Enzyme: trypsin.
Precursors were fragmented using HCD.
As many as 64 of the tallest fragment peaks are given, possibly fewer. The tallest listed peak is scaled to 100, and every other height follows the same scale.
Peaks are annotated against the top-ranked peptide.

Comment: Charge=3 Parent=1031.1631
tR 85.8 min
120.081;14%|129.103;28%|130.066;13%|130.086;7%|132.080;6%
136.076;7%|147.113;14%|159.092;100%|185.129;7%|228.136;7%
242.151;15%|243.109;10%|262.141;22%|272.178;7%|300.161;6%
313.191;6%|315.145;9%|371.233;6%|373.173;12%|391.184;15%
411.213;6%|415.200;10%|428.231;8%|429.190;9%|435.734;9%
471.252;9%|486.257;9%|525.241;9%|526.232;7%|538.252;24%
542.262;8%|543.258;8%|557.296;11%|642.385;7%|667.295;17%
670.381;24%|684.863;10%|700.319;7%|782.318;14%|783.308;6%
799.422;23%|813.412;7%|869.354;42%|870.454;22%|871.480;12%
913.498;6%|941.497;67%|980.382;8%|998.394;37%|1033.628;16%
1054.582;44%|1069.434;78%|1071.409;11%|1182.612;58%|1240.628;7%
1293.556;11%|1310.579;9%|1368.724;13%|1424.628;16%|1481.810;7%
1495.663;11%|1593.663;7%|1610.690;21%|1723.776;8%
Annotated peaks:
147.113 y1
262.141 y2
391.184 y3
538.252 y4
667.295 y5
782.318 y6
869.354 y7
998.394 y8
1069.434 y9
1310.579 y11
1424.628 y12
1495.663 y13
1610.690 y14
1723.776 y15
371.233 b3
486.257 b4
557.296 b5
670.381 b6
799.422 b7
870.454 b8
435.734 b8^2
941.497 b9
471.252 b9^2
1054.582 b10
1368.724 b12
684.863 b12^2
1481.810 b13
129.103 y1-H2O
130.086 y1-NH3
373.173 y3-H2O
980.382 y8-H2O
1293.556 y11-NH3
1593.663 y14-NH3
642.385 a6
913.498 a9
185.129 int. AI
242.151 int. IQ
243.109 int. NQ
313.191 int. AIQ
315.145 int. QW
415.200 int. WLD
428.231 int. IQW
543.258 int. QWLD
120.081 F immonium
159.092 W immonium
Candidate sequences: {"KIEDAIEAAIQWLDANQLAESDEFEDK": "99%"}
Modified residues: none; Mass error: +0.2 ppm; Explained intensity: 80%; Backbone bonds with an ion: 22 of 26; Order not shown by the fragments: K1-E3, Q11-W12, Q17-L18